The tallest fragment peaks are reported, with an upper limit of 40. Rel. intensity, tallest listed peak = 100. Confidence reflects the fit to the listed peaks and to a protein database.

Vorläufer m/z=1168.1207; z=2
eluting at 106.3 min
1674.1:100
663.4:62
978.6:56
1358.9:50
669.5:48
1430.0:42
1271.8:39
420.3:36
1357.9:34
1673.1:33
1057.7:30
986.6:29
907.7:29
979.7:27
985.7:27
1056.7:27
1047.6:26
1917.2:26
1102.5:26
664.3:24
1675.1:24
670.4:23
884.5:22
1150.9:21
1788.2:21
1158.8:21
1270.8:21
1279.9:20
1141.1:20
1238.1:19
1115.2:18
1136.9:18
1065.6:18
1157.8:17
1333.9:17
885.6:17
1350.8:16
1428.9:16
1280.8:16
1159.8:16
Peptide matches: {"(+304.21)-DENPFASLTATSQPIAAAAR": 0.99}
Modified residues: a TMTpro tag on the N-terminus
Molecular formula: C95[13C]7H164N26[15N]2O34
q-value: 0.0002
Species: Homo sapiens
Measured neutral mass: 2334.227 Da
Residues whose order the peaks leave open: E2-N3, P4-F5, S12-Q13, P14-R20
Peaks accounted for:
- b1+, 420.3
- b3+, 663.4
- b3+ M+1, 664.3
- y7+, 669.5
- y7+ M+1, 670.4
- y9+, 884.5
- b5+, 907.7
- b6+, 978.6
- b6+ M+1, 979.7
- y10+, 985.7
- b7-H2O+, 1047.6
- y11+, 1056.7
- b7+, 1065.6
- y12+, 1157.8
- y13+, 1270.8
- b9+, 1279.9
- b9+ M+1, 1280.8
- b10+, 1350.8
- y14+, 1357.9
- y15+, 1428.9
- y17+, 1673.1

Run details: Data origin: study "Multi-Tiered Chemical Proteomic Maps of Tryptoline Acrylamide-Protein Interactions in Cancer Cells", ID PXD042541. Species: Homo sapiens. Sample details: strain: Ramos; material: cells. The protease here was trypsin. Peptide fragmentation: CID. The fragment scans are low resolution (about ±0.5 m/z).